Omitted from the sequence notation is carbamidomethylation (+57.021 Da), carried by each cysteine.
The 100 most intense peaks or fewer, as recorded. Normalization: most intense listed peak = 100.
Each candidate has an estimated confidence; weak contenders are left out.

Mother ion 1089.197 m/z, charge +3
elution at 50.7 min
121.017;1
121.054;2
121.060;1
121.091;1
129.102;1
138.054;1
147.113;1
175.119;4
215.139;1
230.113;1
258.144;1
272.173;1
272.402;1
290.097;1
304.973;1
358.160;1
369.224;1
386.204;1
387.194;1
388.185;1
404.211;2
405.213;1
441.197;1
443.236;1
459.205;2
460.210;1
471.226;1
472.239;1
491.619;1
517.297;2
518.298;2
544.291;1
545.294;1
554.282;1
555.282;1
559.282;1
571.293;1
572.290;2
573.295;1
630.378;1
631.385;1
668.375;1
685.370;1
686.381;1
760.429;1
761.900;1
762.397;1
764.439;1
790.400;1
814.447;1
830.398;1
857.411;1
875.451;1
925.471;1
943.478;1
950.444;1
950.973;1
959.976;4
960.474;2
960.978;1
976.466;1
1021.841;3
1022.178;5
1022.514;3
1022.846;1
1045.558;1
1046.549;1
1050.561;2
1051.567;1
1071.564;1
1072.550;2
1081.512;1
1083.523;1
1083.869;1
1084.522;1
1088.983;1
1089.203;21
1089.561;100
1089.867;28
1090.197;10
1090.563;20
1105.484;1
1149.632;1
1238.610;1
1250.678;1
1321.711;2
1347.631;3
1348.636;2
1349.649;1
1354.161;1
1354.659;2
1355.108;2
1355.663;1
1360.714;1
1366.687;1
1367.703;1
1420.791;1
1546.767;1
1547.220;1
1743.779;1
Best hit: SDSLRPALNSPVERPSPDLEEGEASVQTER
P(correct): 0.90
Formula: C135H221N41O53
Monoisotopic mass: 3264.5858 Da
Intensity explained: 24%
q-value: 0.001
From protein: E3 ubiquitin-protein ligase AMFR (Amfr, Q9R049)
Protein positions: 507-536
Species: Mus musculus
Peak identities: 175.119 y1, 258.144 int. ASV, 290.097 b3, 358.160 int. DLE, 386.204 int. ALNS, 387.194 y3-H2O, 388.185 y3-NH3, 559.282 b5, 761.900 b14(2+), 762.397 b14(2+) M+1, 790.400 y7, 950.444 y17(2+), 950.973 b18-H2O(2+), 959.976 b18(2+), 960.474 b18(2+) M+1, 960.978 b18(2+) M+2, 976.466 y9, 1021.841 y28(3+), 1022.178 y28(3+) M+1, 1022.514 y28(3+) M+2, 1022.846 y28(3+) M+3, 1083.523 prec-NH3(3+), 1089.203 prec(3+), 1238.610 b23(2+), 1347.631 y12, 1348.636 y12 M+1, 1349.649 y12 M+2, 1354.161 y25(2+), 1354.659 y25(2+) M+1, 1366.687 b13, 1743.779 y16

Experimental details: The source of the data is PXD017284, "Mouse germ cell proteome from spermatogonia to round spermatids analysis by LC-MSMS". Sample: Mus musculus. Conditions of this sample: material: male germ cells; fraction: fraction 1. Proteolytic enzyme: trypsin. Note that the data were acquired on Q Exactive HF with HCD fragmentation.